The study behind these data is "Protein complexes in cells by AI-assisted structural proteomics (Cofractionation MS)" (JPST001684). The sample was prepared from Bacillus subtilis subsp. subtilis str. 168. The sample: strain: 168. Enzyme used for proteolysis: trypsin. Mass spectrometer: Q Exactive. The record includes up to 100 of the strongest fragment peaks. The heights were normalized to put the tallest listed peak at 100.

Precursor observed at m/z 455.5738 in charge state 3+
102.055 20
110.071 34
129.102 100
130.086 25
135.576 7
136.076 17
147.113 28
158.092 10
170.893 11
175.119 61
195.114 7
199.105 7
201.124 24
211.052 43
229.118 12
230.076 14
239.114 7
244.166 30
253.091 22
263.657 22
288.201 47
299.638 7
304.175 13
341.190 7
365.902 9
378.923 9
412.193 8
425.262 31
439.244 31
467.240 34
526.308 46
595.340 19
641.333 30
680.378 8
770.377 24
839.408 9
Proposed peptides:
  RFYKEDTHIR: 0.99
Chemical formula: C61H93N19O17
Mass error: -0.1 ppm
Matched intensity: 55%
Cleavages seen: 8 of 9
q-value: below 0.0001
Protein: LexA repressor (lexA, P31080)
Position in protein: 166-175
Measured neutral mass: 1363.700 Da
Peak annotations:
- 175.119: y1+
- 288.201: y2+
- 425.262: y3+
- 526.308: y4+
- 263.657: y4++
- 641.333: y5+
- 770.377: y6+
- 304.175: b2+
- 467.240: b3+
- 595.340: b4+
- 839.408: b6+
- 158.092: y1-NH3+
- 439.244: a3+
- 239.114: int. TH
- 102.055: E immonium
- 110.071: H immonium
- 136.076: Y immonium